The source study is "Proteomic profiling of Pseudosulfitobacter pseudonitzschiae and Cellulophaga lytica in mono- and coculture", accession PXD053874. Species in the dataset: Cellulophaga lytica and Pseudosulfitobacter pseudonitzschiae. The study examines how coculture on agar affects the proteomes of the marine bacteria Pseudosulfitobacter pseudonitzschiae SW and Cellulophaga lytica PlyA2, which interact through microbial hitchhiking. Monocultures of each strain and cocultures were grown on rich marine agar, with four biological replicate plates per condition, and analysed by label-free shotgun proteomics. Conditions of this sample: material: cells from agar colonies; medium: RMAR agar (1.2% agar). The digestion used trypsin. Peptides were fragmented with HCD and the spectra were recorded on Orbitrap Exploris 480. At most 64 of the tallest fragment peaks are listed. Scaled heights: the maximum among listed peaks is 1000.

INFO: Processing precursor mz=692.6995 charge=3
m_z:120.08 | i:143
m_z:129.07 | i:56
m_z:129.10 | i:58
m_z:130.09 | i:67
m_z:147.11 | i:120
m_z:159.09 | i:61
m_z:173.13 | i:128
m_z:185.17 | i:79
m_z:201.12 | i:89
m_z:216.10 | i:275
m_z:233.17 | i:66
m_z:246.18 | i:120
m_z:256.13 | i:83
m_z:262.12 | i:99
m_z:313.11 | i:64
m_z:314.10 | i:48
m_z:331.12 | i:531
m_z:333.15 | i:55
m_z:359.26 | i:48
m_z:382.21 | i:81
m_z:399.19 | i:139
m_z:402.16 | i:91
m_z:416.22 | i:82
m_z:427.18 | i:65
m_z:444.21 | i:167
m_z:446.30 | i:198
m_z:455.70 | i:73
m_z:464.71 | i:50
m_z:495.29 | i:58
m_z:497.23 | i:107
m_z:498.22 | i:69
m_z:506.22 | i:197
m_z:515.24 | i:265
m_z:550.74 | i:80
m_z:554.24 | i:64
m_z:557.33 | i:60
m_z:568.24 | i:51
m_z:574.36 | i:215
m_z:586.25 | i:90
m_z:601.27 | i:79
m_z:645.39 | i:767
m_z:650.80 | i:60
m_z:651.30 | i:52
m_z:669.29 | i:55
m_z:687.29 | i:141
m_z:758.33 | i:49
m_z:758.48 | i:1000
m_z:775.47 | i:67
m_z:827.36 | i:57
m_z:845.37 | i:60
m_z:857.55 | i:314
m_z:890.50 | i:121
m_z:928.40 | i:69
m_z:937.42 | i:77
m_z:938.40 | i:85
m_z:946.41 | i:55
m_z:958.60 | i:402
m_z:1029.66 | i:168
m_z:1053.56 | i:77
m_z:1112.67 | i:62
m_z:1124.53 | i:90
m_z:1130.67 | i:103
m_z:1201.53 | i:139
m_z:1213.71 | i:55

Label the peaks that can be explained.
[(129.07, "internal-AG"), (129.10, "y_1-H2O"), (130.09, "y_1-NH3"), (147.11, "y_1"), (173.13, "internal-TV-CO"), (201.12, "internal-TV"), (216.10, "b_2"), (246.18, "y_2"), (313.11, "b_3-H2O"), (314.10, "b_3-NH3"), (331.12, "b_3"), (359.26, "y_3"), (416.22, "a_4"), (427.18, "b_4-NH3"), (444.21, "b_4"), (446.30, "y_4"), (497.23, "b_5-H2O"), (498.22, "b_5-NH3"), (557.33, "y_5-NH3"), (574.36, "y_5"), (645.39, "y_6"), (669.29, "b_7-H2O"), (687.29, "b_7"), (758.48, "y_7"), (827.36, "b_9-H2O"), (845.37, "b_9"), (857.55, "y_8"), (928.40, "b_10-H2O"), (946.41, "b_10"), (958.60, "y_9"), (1112.67, "y_11-H2O"), (1130.67, "y_11"), (1201.53, "b_13-H2O"), (1213.71, "y_12-H2O")]

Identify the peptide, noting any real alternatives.
TNDLAGDGTTTATVLAQSIVK (secure, 99%)

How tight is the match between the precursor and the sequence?
+1.0 ppm, based on a calculated m/z of 692.6988.